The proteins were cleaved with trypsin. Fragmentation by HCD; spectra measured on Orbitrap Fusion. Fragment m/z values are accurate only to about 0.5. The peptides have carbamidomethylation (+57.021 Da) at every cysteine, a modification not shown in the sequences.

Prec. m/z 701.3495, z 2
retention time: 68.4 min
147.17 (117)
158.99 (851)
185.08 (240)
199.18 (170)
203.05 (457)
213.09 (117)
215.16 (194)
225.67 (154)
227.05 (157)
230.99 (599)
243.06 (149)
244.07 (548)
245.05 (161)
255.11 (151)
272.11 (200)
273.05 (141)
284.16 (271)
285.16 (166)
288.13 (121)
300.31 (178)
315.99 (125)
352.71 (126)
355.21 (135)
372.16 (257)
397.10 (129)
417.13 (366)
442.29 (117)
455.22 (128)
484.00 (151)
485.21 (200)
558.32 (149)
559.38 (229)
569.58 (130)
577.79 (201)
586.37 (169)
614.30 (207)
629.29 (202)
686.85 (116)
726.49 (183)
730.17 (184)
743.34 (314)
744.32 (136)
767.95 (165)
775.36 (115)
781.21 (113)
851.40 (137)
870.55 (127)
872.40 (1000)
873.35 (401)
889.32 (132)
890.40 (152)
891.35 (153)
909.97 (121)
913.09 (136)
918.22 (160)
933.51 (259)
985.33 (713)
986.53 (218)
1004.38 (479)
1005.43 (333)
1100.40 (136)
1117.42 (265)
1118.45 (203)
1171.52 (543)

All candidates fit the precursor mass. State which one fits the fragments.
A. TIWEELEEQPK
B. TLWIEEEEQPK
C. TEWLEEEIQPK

C, TEWLEEEIQPK. Matched b and y ions per candidate: 7 for A, 5 for B and 12 for C.

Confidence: very strong
Interpreted peaks: 147.17 y1 | 244.07 y2 | 372.16 y3 | 485.21 y4 | 614.30 y5 | 743.34 y6 | 872.40 y7 | 985.33 y8 | 1171.52 y9 | 586.37 y9^2+ | 230.99 b2 | 417.13 b3 | 227.05 y2-17 | 213.09 b2-18 | 203.05 a2 | 889.32 a7 | 158.99 imm(W) | 744.32 y6 isotope | 873.35 y7 isotope | 986.53 y8 isotope